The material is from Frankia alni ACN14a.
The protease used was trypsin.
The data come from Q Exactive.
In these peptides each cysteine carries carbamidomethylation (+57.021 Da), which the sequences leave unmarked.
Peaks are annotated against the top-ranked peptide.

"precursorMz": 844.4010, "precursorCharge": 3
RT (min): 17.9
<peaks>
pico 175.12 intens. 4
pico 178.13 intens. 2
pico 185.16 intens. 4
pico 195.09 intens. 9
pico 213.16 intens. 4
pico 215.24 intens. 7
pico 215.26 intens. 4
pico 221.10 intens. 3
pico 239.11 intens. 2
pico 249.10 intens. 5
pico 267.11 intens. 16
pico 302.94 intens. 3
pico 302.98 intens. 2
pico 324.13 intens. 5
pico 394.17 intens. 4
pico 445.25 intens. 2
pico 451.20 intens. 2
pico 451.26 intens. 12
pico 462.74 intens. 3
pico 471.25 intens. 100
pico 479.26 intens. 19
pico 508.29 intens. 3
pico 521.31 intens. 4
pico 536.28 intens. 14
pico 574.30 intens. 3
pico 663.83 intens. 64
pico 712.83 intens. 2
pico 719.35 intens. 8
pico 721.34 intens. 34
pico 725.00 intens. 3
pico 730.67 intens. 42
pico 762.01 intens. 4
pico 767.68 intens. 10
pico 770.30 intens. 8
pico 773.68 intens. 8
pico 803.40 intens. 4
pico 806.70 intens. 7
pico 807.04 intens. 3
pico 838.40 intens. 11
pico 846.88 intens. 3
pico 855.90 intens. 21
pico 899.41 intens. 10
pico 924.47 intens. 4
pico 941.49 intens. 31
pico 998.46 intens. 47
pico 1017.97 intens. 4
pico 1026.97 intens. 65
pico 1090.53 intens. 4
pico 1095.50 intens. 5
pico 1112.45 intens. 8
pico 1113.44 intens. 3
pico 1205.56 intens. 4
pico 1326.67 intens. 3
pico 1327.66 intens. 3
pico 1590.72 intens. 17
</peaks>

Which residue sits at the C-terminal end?
The residue is arginine (R).

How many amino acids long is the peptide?
Residue count: 25.

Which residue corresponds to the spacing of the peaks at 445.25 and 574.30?
Between the peaks lies a gap of 129.05, matching glutamate (E), for which the residue mass is 129.04.

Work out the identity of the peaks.
175.12	y1
445.25	y4
574.30	y5
941.49	y8
471.25	y8^2+
1326.67	y13
663.83	y13^2+
721.34	y14^2+
855.90	y17^2+
899.41	y18^2+
998.46	y20^2+
1026.97	y21^2+
1095.50	y22^2+
730.67	y22^3+
773.68	y23^3+
213.16	b2
479.26	b4
536.28	b5
1090.53	b11
1205.56	b12
1590.72	b17
924.47	y8-NH3
462.74	y8-NH3^2+
712.83	y14-NH3^2+
846.88	y17-H2O^2+
1017.97	y21-H2O^2+
803.40	b8-H2O
185.16	a2
451.26	a4
508.29	a5
838.40	parent-H2O^3+
195.09	internal HG
239.11	internal EH-CO
249.10	internal EH-H2O
267.11	internal EH
324.13	internal EHG

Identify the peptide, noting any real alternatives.
#1 IVEHGPTSPGDN[Deamidated]GAAADPNREQAAR (confidence 0.99)